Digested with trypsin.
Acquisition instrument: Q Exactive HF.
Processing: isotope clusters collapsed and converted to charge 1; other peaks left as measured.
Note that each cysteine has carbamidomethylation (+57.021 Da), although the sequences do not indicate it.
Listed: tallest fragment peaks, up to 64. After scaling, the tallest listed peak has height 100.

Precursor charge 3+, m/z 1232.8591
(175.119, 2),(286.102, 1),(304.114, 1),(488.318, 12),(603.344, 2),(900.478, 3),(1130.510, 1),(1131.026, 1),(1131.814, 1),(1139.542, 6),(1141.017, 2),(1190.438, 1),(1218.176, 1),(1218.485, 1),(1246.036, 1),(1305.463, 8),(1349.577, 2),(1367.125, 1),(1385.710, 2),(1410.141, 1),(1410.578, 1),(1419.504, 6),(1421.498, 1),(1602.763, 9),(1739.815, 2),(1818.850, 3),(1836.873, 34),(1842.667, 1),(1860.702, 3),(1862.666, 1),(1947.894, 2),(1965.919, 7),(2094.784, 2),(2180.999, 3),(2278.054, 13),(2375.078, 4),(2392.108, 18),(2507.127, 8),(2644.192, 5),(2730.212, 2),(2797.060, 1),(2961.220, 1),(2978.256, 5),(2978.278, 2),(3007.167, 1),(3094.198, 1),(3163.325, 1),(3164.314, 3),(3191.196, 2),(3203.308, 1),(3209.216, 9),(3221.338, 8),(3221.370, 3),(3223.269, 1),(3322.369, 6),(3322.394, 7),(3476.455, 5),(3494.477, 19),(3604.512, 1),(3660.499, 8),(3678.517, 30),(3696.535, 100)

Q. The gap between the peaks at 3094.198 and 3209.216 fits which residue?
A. A residue mass of 115.027, that of aspartate (D), matches the observed gap of 115.018.

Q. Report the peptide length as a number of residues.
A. It contains 34 residues.

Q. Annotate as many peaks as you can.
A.
3696.535	prec
1836.873	y16
3494.477	y32
2392.108	y21
2278.054	y20
488.318	y4
1602.763	y14
3209.216	b30
1305.463	b13
2507.127	y22
3322.394	y30
1965.919	y17
1139.542	y20^2
1419.504	b14
3322.369	b31
2644.192	y23
3476.455	y32-H2O
2375.078	y21-NH3
900.478	y8
1860.702	b18
2180.999	y19
3164.314	y28
1818.850	y16-H2O
3221.370	y29
175.119	y1
1385.710	y12
2978.278	y26
603.344	y5
2094.784	b20
1739.815	y15
3191.196	b30-H2O
1947.894	y17-H2O
1190.438	b12
2797.060	b26
2961.220	y26-NH3
304.114	b3
1842.667	b18-H2O
3094.198	b29
286.102	b3-H2O
1131.026	y20-NH3^2
1131.814	y31^3

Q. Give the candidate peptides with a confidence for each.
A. SDTATGGECSSHDNPSQEPHGCSNQRPAEDLTVR
Chance of being right: 99%